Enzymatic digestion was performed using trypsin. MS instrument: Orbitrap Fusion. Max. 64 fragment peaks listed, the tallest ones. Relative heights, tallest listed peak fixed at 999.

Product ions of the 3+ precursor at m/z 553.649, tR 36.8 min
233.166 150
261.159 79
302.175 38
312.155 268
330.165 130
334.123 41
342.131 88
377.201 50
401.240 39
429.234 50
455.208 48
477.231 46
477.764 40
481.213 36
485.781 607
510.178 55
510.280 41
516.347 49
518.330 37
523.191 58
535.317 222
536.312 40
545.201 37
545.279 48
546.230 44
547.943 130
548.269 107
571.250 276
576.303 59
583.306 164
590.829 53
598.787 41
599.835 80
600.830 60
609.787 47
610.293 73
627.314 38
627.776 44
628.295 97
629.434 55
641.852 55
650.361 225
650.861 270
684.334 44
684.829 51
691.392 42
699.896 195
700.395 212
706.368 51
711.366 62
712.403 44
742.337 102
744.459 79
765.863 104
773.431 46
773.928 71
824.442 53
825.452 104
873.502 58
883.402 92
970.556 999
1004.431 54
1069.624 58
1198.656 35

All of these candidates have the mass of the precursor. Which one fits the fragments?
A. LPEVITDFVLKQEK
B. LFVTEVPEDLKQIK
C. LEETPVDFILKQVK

Selected: B, LFVTEVPEDLKQIK. Matched ions (b and y): 2 for A, 14 for B and 1 for C.

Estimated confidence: 99%
Identified fragments: [(233.166, "a2"), (261.159, "b2"), (312.155, "int(VTE-H2O)"), (330.165, "int(VTE)"), (342.131, "int(PED)"), (429.234, "int(VTEV)"), (477.231, "int(FVTE)"), (485.781, "y8^2"), (516.347, "y4"), (535.317, "y9^2"), (583.306, "int(PEDLK)"), (590.829, "y10-H2O^2"), (599.835, "y10^2"), (629.434, "y5"), (641.852, "y11-NH3^2"), (650.361, "y11^2"), (650.861, "y11^2 iso1"), (699.896, "y12^2"), (700.395, "y12^2 iso1"), (711.366, "int(PEDLKQ)"), (744.459, "y6"), (773.431, "y13^2"), (773.928, "y13^2 iso1"), (873.502, "y7"), (970.556, "y8"), (1069.624, "y9"), (1198.656, "y10")]